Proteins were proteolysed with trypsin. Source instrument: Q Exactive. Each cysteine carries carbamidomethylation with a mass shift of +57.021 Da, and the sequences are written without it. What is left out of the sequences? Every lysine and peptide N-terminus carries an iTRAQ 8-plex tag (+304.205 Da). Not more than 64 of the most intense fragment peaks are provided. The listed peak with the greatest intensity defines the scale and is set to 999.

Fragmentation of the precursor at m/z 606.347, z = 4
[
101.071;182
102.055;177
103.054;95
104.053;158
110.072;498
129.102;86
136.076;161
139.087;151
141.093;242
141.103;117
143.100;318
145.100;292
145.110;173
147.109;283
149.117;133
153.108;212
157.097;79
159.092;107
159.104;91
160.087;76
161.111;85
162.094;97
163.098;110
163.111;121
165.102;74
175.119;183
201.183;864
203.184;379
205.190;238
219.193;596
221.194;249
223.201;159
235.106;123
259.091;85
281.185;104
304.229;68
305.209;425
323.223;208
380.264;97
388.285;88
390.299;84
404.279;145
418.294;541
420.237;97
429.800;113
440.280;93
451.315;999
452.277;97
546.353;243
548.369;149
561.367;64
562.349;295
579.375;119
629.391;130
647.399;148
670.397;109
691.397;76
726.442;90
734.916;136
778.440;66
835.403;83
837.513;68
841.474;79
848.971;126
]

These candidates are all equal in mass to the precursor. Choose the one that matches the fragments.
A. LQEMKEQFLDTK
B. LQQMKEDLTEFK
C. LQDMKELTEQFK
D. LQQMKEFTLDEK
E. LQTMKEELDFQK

Answer: E, LQTMKEELDFQK. Looking at matched b and y ions, we get 3 for A, 3 for B, 5 for C, 3 for D and 11 for E.

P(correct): 99%
Explained peaks: 101.07 Q immonium; 102.06 E immonium; 104.05 M immonium; 305.21 intact tag; 390.30 a1; 418.29 b1; 451.32 y1; 546.35 b2; 561.37 y2-H2O; 562.35 y2-NH3; 579.38 y2; 629.39 b3-H2O; 647.40 b3; 670.40 b6++; 726.44 y3; 734.92 b7++; 778.44 b4; 841.47 y4; 848.97 b9++